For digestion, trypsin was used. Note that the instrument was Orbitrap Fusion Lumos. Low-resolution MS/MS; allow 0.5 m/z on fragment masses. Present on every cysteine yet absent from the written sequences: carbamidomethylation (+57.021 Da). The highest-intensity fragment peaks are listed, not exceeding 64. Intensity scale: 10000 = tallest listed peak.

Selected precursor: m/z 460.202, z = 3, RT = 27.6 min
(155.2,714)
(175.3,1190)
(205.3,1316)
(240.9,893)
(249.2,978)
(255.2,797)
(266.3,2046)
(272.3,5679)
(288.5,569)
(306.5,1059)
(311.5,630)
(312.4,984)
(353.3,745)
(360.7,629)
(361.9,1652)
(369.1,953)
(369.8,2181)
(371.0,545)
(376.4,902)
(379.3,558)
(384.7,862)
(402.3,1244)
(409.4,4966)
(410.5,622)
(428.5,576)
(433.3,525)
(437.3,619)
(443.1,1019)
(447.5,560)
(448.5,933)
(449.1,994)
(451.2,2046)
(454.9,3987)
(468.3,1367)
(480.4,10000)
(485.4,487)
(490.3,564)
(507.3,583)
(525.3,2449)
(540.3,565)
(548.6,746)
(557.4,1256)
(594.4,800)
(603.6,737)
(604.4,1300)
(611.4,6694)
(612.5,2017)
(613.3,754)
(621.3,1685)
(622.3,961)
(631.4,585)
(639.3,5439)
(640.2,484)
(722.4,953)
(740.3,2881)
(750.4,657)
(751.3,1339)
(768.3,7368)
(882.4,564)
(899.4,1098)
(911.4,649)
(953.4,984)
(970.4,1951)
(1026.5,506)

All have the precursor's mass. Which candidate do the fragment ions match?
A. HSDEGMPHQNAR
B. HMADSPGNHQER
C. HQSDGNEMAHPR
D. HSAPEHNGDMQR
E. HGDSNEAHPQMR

C, namely HQSDGNEMAHPR.

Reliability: firm
Peaks accounted for: 175.3 is y1; 272.3 is y2; 409.4 is y3; 205.3 is y3++; 480.4 is y4; 240.9 is y4++; 611.4 is y5; 306.5 is y5++; 740.3 is y6; 911.4 is y8; 1026.5 is y9; 557.4 is y10++; 266.3 is b2; 353.3 is b3; 468.3 is b4; 525.3 is b5; 639.3 is b6; 768.3 is b7; 384.7 is b7++; 899.4 is b8; 970.4 is b9; 402.3 is b11+++; 255.2 is y2-NH3; 722.4 is y6-H2O; 361.9 is y6-H2O++; 249.2 is b2-NH3; 451.2 is b4-NH3; 507.3 is b5-H2O; 750.4 is b7-H2O; 751.3 is b7-NH3; 882.4 is b8-NH3; 621.3 is y11++ or b6-H2O; 410.5 is y3 isotope; 612.5 is y5 isotope; 640.2 is b6 isotope